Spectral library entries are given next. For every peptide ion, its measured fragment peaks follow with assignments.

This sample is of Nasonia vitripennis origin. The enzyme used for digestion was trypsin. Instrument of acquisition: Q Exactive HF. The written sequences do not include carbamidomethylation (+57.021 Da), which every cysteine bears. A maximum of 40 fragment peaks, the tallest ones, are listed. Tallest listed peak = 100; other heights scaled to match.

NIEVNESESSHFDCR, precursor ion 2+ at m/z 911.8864
129.1020 | 16.9
175.1179 | 15.0 <y1>
183.1129 | 11.0
200.1386 | 92.1 <a2>
204.0856 | 14.6
211.1065 | 11.4 <b2-NH3>
228.1333 | 80.8 <b2>
335.1479 | 100.0 <y2>
357.1752 | 79.4 <b3>
371.1672 | 8.9
450.1738 | 16.0 <y3>
456.2454 | 14.7 <b4>
557.3360 | 13.2
597.2399 | 24.1 <y4>
644.3746 | 8.9
649.3554 | 15.6
684.2703 | 9.6 <y11++>
699.3336 | 9.1 <b6>
733.8018 | 16.3 <y12++>
734.2996 | 33.6 <y5>
789.3160 | 9.0 <y13-H2O++>
790.3154 | 9.2
798.3188 | 20.7 <y13++>
821.3296 | 17.2 <y6>
822.3470 | 9.1
859.8829 | 8.7
903.3697 | 19.3 <prec-NH3++>
904.3865 | 12.1
908.3646 | 33.0 <y7>
1037.4021 | 16.2 <y8>
1116.5634 | 9.7
1124.4379 | 55.2 <y9>
1253.4768 | 27.3 <y10>
1260.6271 | 8.9
1350.5028 | 11.3 <y11-NH3>
1367.5242 | 72.9 <y11>
1466.5938 | 33.4 <y12>
1488.6271 | 13.7 <b13>
1489.6084 | 10.6
1595.6282 | 31.2 <y13>
How sure: secure, 99%